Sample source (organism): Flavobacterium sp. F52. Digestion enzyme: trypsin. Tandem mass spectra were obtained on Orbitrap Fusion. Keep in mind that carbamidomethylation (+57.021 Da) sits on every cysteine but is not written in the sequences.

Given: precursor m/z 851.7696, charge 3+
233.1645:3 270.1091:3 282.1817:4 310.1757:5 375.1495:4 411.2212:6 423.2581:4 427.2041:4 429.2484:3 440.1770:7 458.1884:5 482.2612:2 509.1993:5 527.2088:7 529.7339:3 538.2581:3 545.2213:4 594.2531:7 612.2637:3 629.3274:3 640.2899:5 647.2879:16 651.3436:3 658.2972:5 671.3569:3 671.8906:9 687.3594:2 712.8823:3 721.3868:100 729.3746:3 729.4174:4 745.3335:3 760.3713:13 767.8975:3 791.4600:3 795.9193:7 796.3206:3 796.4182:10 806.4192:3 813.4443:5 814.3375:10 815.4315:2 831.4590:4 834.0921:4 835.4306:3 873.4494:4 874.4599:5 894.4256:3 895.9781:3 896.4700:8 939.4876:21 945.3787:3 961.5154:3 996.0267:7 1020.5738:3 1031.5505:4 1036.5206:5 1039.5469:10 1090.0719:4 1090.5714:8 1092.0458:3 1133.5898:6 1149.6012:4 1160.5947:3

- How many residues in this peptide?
  The peptide has 24 residues.

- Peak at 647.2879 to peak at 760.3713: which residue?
  The interval measures 113.0834 and matches leucine or isoleucine (L/I), residue mass 113.0841.

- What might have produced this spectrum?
  1) ESASTSISSLGLDGVLYLLGYHDR	90%

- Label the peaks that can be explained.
  939.4876  y17^2
647.2879  y5
760.3713  y6
796.4182  y14^2 isotope
1039.5469  y19^2
1090.5714  y20^2 isotope
996.0267  y18^2
795.9193  y14^2
458.1884  b5-H2O
658.2972  b7-H2O
1036.5206  y8
545.2213  b6-H2O
1149.6012  y9
873.4494  y7
1090.0719  y20^2
427.2041  y3
375.1495  b4
270.1091  b3-H2O
895.9781  y16^2
1160.5947  y22-NH3^2
745.3335  b8-H2O
Looks chimeric with: FIPALEAFNYILYK, charge 2, m/z 851.46; its peaks: y2 310.1757, y3 423.2581, b4 429.2484, y6 813.4443, y8 1031.5505